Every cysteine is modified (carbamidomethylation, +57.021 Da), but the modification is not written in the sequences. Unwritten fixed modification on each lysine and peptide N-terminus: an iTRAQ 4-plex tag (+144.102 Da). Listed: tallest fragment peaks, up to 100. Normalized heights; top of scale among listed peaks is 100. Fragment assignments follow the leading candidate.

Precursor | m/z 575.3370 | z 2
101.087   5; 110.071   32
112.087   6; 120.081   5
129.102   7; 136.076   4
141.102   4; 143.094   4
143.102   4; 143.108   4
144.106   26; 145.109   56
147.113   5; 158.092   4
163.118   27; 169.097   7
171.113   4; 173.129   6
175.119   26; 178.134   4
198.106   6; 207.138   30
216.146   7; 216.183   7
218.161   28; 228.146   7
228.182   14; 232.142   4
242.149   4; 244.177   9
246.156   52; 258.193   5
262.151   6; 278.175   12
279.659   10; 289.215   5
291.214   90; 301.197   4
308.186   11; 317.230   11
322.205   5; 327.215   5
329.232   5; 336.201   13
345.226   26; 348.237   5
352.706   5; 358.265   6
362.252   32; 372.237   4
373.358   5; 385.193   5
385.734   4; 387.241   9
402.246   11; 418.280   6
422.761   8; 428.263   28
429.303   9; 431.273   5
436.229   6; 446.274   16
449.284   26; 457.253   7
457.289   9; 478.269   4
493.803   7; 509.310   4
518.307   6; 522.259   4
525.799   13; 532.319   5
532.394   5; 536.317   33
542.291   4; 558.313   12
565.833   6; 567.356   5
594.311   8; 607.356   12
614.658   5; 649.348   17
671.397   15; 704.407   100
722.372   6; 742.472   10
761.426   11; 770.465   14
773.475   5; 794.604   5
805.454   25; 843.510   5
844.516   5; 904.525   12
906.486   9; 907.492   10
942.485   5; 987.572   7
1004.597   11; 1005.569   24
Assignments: {"291.214": "y1 +K", "362.252": "y2 +A", "449.284": "y3 +S", "536.317": "y4 +S", "607.356": "y5 +A", "704.407": "y6 +P", "352.706": "y6(2+)", "805.454": "y7 +T", "904.525": "y8 +V", "246.156": "b1 +T", "345.226": "b2 +V", "446.274": "b3 +T", "431.273": "y3-18", "518.307": "y4-18", "327.215": "b2-18", "428.263": "b3-18", "218.161": "a1", "317.230": "a2", "418.280": "a3", "141.102": "int PA-28", "169.097": "int PA", "145.109": "tag ion"}
Possible sequences:
- TVTPASSAK [99%]
PTMs: only the fixed ones; Chemical formula: C44[13C]6H88N12[15N]2O16; Calculated monoisotopic mass: 1148.6645 Da; Precursor error: -4.4 ppm; Intensity explained: 47%; Bond coverage: 8 of 8; Source protein: Dihydropyrimidinase-related protein 2 (Dpysl2, O08553); Organism: Mus musculus; Measured neutral mass: 1148.659 Da

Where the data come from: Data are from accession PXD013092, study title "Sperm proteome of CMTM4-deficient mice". Taxon: Mus musculus. Recorded for this sample: material: sperm; itraq mix: Cmtm4 knockout and wild type. Proteolytic enzyme: trypsin. Which instrument? Q Exactive.